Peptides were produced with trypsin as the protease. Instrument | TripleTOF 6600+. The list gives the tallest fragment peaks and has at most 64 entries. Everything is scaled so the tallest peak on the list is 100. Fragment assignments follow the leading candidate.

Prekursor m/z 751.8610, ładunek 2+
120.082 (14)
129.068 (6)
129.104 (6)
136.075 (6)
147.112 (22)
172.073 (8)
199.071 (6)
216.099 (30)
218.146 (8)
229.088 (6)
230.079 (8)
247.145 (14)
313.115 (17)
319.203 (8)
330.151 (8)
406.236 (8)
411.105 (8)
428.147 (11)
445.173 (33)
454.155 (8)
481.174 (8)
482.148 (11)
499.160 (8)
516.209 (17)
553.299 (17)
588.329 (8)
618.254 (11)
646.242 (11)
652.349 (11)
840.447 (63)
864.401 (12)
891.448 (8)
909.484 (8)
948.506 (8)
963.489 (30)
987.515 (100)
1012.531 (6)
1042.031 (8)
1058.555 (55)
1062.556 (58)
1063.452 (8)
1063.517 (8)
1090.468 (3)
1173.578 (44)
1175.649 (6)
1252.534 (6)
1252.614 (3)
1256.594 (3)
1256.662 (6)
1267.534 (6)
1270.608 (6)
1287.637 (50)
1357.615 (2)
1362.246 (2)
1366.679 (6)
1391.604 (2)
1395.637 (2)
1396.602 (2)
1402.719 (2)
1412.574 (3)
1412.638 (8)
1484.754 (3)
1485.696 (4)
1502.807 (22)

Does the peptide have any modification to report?
Nope.

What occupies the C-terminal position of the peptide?
Residue: lysine (K).

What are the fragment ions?
m/z 987.515: y9
m/z 840.447: y8
m/z 1058.555: y10
m/z 1287.637: y12
m/z 1173.578: y11
m/z 445.173: b4
m/z 216.099: b2
m/z 147.112: y1
m/z 516.209: b5
m/z 313.115: b3-NH3
m/z 553.299: y5
m/z 120.082: immonium F
m/z 428.147: b4-NH3
m/z 646.242: b6-NH3
m/z 218.146: y2
m/z 230.079: int. ND
m/z 319.203: y3
m/z 406.236: y4
m/z 1270.608: y12-NH3
m/z 129.104: y1-H2O
m/z 199.071: b2-NH3
m/z 1267.534: b12-H2O

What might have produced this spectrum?
TNNDAFSSLFSTAK, probability 0.99

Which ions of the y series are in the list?
y1, y2, y3, y4, y5, y8, y9, y10, y11 and y12.

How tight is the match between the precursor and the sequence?
+1.7 ppm, based on a calculated m/z of 751.8597.

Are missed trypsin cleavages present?
None were missed.